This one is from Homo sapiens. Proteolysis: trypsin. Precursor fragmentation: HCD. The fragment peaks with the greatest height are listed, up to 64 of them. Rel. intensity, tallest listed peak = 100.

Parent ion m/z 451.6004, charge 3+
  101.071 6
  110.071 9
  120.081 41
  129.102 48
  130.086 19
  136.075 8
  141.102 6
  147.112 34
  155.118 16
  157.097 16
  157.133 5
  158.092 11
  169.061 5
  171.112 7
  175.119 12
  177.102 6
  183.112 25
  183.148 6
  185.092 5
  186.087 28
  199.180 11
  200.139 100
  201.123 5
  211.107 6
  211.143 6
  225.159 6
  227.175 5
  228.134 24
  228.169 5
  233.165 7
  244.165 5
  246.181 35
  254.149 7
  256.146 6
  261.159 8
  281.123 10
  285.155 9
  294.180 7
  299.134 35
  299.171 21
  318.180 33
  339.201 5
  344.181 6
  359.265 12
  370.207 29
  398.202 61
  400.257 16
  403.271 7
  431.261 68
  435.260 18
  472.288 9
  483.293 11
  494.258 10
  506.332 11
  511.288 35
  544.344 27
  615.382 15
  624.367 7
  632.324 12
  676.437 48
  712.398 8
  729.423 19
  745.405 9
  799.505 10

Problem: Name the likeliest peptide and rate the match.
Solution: PSNVLINALGQVK, 99%

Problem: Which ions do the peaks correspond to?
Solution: 147.112: y1, 246.181: y2, 431.261: y4, 544.344: y5, 615.382: y6, 729.423: y7, 185.092: b2, 299.134: b3, 398.202: b4, 511.288: b5, 624.367: b6, 129.102: y1-H2O, 130.086: y1-NH3, 228.169: y2-H2O, 712.398: y7-NH3, 281.123: b3-H2O, 494.258: b5-NH3, 157.097: a2, 370.207: a4, 483.293: a5, 285.155: GQV internal, 299.171: INA internal, 101.071: immonium Q

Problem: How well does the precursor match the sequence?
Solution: Theoretical m/z 451.6014; mass error -2.2 ppm.